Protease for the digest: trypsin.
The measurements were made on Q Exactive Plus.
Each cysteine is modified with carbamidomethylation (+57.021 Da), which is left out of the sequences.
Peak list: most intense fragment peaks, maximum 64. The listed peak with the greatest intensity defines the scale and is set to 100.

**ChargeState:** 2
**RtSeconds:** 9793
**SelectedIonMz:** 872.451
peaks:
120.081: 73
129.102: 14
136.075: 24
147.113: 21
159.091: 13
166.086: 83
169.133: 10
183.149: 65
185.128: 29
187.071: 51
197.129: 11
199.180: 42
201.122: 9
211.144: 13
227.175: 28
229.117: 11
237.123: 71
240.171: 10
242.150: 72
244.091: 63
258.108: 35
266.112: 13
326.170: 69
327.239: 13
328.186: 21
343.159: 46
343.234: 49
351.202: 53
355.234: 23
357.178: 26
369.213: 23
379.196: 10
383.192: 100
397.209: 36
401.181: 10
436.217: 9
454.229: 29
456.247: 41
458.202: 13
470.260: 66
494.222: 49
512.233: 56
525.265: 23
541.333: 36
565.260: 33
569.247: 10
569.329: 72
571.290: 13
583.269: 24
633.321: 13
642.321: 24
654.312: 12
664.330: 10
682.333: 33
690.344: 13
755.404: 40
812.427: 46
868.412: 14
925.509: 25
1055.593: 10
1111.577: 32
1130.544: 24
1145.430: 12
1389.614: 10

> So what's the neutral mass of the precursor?
Using (m/z − 1.00728) × 2, the mass is 1742.887 Da.

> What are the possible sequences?
LIQDVWGIEGPIDAAF, confident, 99%

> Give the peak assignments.
383.192 = internal GPID | 166.086 = y1 | 120.081 = Imm-F | 569.329 = b5 | 237.123 = y2 | 326.170 = internal PID | 470.260 = b4 | 812.427 = b7 | 343.159 = internal QDV | 199.180 = a2 | 456.247 = internal IQDV | 755.404 = b6 | 397.209 = internal IEGP | 541.333 = a5 | 258.108 = internal DAA | 1111.577 = b10 | 227.175 = b2 | 357.178 = internal IQD | 925.509 = b8 | 355.234 = b3 | 327.239 = a3 | 159.091 = Imm-W | 690.344 = y7 | 458.202 = internal DVWG | 633.321 = y6 | 401.181 = internal DVW

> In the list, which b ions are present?
b2, b3, b4, b5, b6, b7, b8 and b10.

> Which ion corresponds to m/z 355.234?
The ion b3 gives the peak at m/z 355.234; it corresponds to the first 3 residues (LIQ), charge 1+.

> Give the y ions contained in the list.
y1, y2, y6 and y7.

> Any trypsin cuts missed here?
No, none.